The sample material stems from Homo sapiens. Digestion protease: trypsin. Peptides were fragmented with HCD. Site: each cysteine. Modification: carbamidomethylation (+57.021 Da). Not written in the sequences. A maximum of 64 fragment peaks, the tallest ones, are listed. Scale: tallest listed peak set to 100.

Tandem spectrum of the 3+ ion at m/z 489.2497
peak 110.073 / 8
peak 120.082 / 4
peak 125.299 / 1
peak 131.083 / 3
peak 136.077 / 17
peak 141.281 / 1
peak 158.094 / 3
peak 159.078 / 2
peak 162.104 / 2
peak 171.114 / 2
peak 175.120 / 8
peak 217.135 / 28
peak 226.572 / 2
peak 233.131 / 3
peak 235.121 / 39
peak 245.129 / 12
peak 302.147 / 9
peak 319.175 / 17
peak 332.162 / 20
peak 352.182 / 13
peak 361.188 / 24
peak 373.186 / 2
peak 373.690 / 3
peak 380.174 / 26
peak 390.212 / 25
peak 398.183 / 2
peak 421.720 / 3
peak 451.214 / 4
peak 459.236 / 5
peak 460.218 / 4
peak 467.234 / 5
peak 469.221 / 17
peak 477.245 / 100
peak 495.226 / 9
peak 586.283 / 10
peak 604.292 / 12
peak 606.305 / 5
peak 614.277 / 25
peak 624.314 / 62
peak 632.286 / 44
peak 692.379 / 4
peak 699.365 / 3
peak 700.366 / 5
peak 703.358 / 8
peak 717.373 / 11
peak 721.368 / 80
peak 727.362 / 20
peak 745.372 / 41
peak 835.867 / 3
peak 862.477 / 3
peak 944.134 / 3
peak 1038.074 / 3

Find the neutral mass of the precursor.
The value is 1464.727 Da, the product of (m/z − 1.00728) and 3.

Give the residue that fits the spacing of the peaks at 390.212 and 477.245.
They sit 87.033 apart, and that matches serine (S) (residue mass 87.032).

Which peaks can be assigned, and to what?
175.120 = y1, 319.175 = y3, 390.212 = y4, 477.245 = y5, 624.314 = y6, 721.368 = y7, 361.188 = y7²⁺, 235.121 = b2, 398.183 = b3, 469.221 = b4, 632.286 = b5, 745.372 = b6, 373.186 = b6²⁺, 421.720 = b7²⁺, 158.094 = y1-NH3, 245.129 = y2-NH3, 302.147 = y3-NH3, 459.236 = y5-H2O, 460.218 = y5-NH3, 606.305 = y6-H2O, 703.358 = y7-H2O, 352.182 = y7-H2O²⁺, 380.174 = b3-H2O, 451.214 = b4-H2O, 614.277 = b5-H2O, 727.362 = b6-H2O, 604.292 = a5, 717.373 = a6, 131.083 = int(SA-CO), 159.078 = int(SA), 332.162 = int(PYA), 495.226 = int(PYAY), 110.073 = immonium H, 120.082 = immonium F, 136.077 = immonium Y

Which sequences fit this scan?
HPYAYLPFSAGSR, firm

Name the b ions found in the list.
b2, b3, b4, b5, b6 and b7.

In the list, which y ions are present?
y1, y3, y4, y5, y6 and y7.